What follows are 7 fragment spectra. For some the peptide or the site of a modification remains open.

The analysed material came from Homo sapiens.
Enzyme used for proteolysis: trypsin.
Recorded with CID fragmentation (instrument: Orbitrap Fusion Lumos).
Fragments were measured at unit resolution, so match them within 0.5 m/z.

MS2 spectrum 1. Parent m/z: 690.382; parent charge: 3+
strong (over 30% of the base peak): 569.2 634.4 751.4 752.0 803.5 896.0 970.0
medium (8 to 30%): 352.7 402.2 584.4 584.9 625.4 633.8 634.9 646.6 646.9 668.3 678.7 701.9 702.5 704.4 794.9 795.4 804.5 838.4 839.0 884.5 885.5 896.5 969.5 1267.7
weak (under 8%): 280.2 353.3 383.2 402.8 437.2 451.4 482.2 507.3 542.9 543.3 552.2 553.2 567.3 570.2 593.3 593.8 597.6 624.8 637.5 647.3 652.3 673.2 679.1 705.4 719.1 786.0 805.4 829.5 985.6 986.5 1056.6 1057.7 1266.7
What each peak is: 884.5 is y8 | 985.6 is y9 +T | 1056.6 is y10 +A | 1266.7 is y12 +PL | 633.8 is y12 2+ | 752.0 is y14 2+ +HV | 567.3 is b2 +[+304.2071]-FD | 704.4 is b3 +H | 352.7 is b3 2+ | 803.5 is b4 +V | 402.2 is b4 2+ | 507.3 is b6 2+ +PL | 542.9 is b7 2+ +A | 593.3 is b8 2+ +T | 584.4 is b8-H2O 2+ | 705.4 is b3 M+1 | 804.5 is b4 M+1
Likeliest peptide: [+304.2071]-FDHVPLATPN[+0.9840]GDVLIR
P(correct): 90%
Chemical formula: C88[13C]7H150N22[15N]2O27
Cleavages seen: 6 of 15

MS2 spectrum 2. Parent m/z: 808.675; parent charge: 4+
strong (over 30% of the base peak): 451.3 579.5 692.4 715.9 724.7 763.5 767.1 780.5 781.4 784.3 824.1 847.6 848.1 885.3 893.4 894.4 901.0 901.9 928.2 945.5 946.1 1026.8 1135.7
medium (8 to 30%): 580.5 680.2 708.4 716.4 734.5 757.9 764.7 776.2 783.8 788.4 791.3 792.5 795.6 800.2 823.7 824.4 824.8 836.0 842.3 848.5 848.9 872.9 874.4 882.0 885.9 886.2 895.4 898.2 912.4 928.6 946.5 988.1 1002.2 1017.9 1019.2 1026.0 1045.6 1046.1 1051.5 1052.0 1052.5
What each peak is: 451.3 is y1 +K[+304.2071] | 579.5 is y2 +Q | 692.4 is y3 +L | 763.5 is y4 +A | 901.9 is y13 2+ | 945.5 is y14 2+ +S | 1002.2 is y15 2+ +L | 1045.6 is y16 2+ +S | 708.4 is b3 +[+304.2071]-QFQ | 894.4 is b5 +AD | 784.3 is b11 2+ | 848.1 is b12 2+ +Q | 912.4 is b13 2+ +E | 1017.9 is b15 2+ +PL | 1135.7 is b17 2+ +HV | 580.5 is y2 M+1 | 895.4 is b5 M+1
Likeliest peptide: [+304.2071]-QFQADFTSLSDQEPLHVAQALQK[+304.2071] with a sodium ion in place of a proton (+21.982 Da); the site is not settled
P(correct): 90%

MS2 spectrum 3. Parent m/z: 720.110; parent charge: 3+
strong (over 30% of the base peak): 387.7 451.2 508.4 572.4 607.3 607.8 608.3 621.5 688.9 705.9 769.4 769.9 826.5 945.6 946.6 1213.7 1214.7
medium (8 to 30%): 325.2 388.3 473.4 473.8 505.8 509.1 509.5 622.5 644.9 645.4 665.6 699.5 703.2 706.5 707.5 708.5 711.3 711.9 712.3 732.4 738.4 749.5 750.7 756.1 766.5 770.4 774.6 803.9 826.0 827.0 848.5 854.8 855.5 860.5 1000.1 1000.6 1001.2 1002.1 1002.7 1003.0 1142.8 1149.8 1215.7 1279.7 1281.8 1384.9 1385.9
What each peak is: 451.2 is y1 +K[+304.2071] | 508.4 is y2 +G | 621.5 is y3 +L | 749.5 is y4 +Q | 848.5 is y5 +V | 945.6 is y6 +P | 473.4 is y6 2+ | 509.1 is y7 2+ +A | 1384.9 is y11 | 774.6 is b4 | 387.7 is b4 2+ | 1142.8 is b8 | 1213.7 is b9 +A | 607.8 is b9 2+ | 705.9 is b11 2+ +PV | 769.9 is b12 2+ +Q | 826.5 is b13 2+ +L | 854.8 is b14 2+ +G | 732.4 is y4-NH3 | 622.5 is y3 M+1 | 946.6 is y6 M+1 | 1214.7 is b9 M+1
Likeliest peptide: [+304.2071]-RTPN[+0.9840]GVVLAPVQLGK[+304.2071]
P(correct): 85%
Not ruled out: [+304.2071]-R[+0.9840]TPNGVVLAPVQLGK[+304.2071] (5%)
Chemical formula: C85[13C]14H170N22[15N]4O26
Cleavages seen: 8 of 14

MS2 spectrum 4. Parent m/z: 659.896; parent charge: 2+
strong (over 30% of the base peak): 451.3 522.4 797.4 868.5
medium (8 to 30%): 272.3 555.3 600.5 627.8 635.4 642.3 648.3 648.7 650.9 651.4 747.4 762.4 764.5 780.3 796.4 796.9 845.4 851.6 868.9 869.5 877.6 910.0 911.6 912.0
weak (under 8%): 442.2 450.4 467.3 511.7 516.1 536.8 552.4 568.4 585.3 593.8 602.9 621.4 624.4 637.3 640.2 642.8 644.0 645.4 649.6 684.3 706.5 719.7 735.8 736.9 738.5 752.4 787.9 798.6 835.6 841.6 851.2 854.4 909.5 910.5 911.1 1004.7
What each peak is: 451.3 is y1 +K[+304.2071] | 522.4 is y2 +A | 635.4 is y3 +L | 764.5 is y4 +E | 877.6 is y5 +I | 602.9 is y8 2+ +VEV | 442.2 is b4 | 555.3 is b5 +I | 684.3 is b6 +E | 797.4 is b7 +L | 868.5 is b8 +A | 747.4 is y4-NH3 | 780.3 is b7-NH3 | 650.9 is precursor-H2O 2+ | 798.6 is b7 M+1
Likeliest peptide: NVEVIELAK[+304.2071]
P(correct): 99%
Chemical formula: C53[13C]7H104N12[15N]2O18
Cleavages seen: 6 of 8

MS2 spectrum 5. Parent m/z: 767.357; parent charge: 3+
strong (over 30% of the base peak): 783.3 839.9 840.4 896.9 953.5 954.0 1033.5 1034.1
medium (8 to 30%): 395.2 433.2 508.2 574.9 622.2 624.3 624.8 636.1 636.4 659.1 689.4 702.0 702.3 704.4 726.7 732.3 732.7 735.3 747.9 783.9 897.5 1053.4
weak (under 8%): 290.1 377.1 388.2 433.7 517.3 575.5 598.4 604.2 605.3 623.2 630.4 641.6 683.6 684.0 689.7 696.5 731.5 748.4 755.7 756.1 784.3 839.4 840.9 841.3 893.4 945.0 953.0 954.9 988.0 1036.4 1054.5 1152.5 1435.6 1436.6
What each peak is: 395.2 is y3 +C[+57.0215]ES | 508.2 is y4 +L | 735.3 is y6 +LN | 893.4 is y8 +SA | 1053.4 is y9 +C[+57.0215] | 1152.5 is y10 +V | 1435.6 is y13 +PGE | 433.2 is b5 2+ | 574.9 is b8 2+ +PGE | 624.3 is b9 2+ +V | 704.4 is b10 2+ +C[+57.0215] | 747.9 is b11 2+ +S | 783.3 is b12 2+ +A | 896.9 is b14 2+ +LN | 953.5 is b15 2+ +L | 1033.5 is b16 2+ +C[+57.0215] | 377.1 is y3-H2O | 1036.4 is y9-NH3 | 622.2 is y5 or b3 | 839.9 is y15 2+ or b13 2+ | 1054.5 is y9 M+1 | 1436.6 is y13 M+1
Likeliest peptide: [+304.2071]-GEMSRPGEVC[+57.0215]SALNLC[+57.0215]ES
P(correct): 99%
Chemical formula: C86[13C]7H155N25[15N]2O34S3
Cleavages seen: 9 of 17
Peptide ends: one end was not made by the enzyme

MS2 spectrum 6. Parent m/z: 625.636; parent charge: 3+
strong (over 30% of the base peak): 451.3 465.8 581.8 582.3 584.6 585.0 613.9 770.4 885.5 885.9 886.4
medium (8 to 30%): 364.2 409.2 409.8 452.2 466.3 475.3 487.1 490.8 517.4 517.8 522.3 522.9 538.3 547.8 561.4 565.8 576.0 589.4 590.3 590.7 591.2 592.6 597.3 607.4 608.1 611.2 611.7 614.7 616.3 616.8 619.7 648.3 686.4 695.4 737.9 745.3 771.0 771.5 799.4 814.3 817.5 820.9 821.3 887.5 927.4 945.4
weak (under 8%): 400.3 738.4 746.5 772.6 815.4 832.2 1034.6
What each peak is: 487.1 is y4 | 616.3 is y5 +E | 745.3 is y6 +E | 832.2 is y7 +S | 945.4 is y8 +L | 475.3 is b2 +[+304.2071]-GI | 686.4 is b4 +PN | 817.5 is b5 +M | 522.3 is b7 2+ +LL | 565.8 is b8 2+ +S | 770.4 is b11 2+ +EEE[+21.9819] | 820.9 is b12 2+ +T | 885.5 is b13 2+ +E | 799.4 is b5-H2O
Likeliest peptide: [+304.2071]-GIPNMLLSEEETES with a sodium ion in place of a proton (+21.982 Da); the site is not settled
P(correct): 40%

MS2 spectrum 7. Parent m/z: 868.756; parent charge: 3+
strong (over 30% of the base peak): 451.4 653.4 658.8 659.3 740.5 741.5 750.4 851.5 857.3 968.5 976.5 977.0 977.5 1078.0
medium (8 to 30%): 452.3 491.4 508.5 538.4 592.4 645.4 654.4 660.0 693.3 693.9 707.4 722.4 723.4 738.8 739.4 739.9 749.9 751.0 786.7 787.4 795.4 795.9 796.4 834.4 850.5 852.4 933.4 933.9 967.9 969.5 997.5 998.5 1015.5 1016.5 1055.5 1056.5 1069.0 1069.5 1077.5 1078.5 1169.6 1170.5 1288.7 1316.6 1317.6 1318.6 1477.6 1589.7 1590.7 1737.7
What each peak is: 451.4 is y1 +K[+304.2071] | 538.4 is y2 +S | 653.4 is y3 +N[+0.9840] | 740.5 is y4 +S | 1015.5 is y6 +FQ | 508.5 is y6 2+ | 1288.7 is y8 +C[+57.0215]L | 1737.7 is y12 | 491.4 is b2 +[+304.2071]-SV | 592.4 is b3 +T | 707.4 is b4 +D | 968.5 is b6 +C[+57.0215]T | 1055.5 is b7 +S | 1169.6 is b8 +N | 1316.6 is b9 +F | 658.8 is b9 2+ | 738.8 is b10 2+ +C[+57.0215] | 1589.7 is b11 +L | 795.4 is b11 2+ | 933.4 is b13 2+ +FQ | 976.5 is b14 2+ +S | 1078.0 is b16 2+ +N[+0.9840]S | 722.4 is y4-H2O | 850.5 is y5-H2O | 851.5 is y5-NH3 | 997.5 is y6-H2O | 452.3 is y1 M+1 | 654.4 is y3 M+1 | 741.5 is y4 M+1 | 852.4 is y5-NH3 M+1 | 969.5 is b6 M+1 | 1056.5 is b7 M+1 | 1170.5 is b8 M+1
Likeliest peptide: [+304.2071]-SVTDC[+57.0215]TSNFC[+57.0215]LFQSN[+0.9840]SK[+304.2071]
P(correct): 99%
Chemical formula: C98[13C]14H176N24[15N]4O38S2
Cleavages seen: 14 of 16